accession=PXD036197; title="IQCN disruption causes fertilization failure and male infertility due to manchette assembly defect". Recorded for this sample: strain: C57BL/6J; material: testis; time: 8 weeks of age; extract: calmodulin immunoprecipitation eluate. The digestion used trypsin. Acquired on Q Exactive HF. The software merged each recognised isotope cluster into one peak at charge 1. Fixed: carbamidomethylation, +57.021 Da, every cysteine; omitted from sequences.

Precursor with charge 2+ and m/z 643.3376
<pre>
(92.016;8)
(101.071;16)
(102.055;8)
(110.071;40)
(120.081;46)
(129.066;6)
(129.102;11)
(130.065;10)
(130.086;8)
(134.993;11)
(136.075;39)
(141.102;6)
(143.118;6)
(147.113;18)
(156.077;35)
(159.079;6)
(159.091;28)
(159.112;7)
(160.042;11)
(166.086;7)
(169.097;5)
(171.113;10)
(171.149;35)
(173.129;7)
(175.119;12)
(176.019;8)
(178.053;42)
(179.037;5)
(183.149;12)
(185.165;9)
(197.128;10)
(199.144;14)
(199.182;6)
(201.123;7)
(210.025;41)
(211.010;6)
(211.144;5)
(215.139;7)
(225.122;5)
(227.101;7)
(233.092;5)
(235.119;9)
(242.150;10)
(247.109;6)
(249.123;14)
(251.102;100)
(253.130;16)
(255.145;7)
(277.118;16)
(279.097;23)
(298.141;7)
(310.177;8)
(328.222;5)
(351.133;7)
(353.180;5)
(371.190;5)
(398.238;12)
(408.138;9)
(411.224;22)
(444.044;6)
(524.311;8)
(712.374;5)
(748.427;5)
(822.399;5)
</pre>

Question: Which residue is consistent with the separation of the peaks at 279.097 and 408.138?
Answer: The residue mass of glutamate (E) is 129.043, which matches the gap of 129.041.

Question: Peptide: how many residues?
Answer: 10 residues in total.

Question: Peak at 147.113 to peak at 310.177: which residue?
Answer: The match is tyrosine (Y): gap 163.064, residue mass 163.063.

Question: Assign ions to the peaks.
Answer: 147.113 [y1], 310.177 [y2], 411.224 [y3], 524.311 [y4], 279.097 [b2], 408.138 [b3], 129.102 [y1-H2O], 130.086 [y1-NH3], 748.427 [y6-NH3], 251.102 [a2], 328.222 [internal-LIT], 353.180 [internal-ELQ-H2O], 371.190 [internal-ELQ], 101.071 [immonium Q], 102.055 [immonium E], 136.075 [immonium Y]

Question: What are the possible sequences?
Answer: DYELQLITYK
Estimated confidence: confident, 99%

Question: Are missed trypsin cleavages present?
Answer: Count: 0.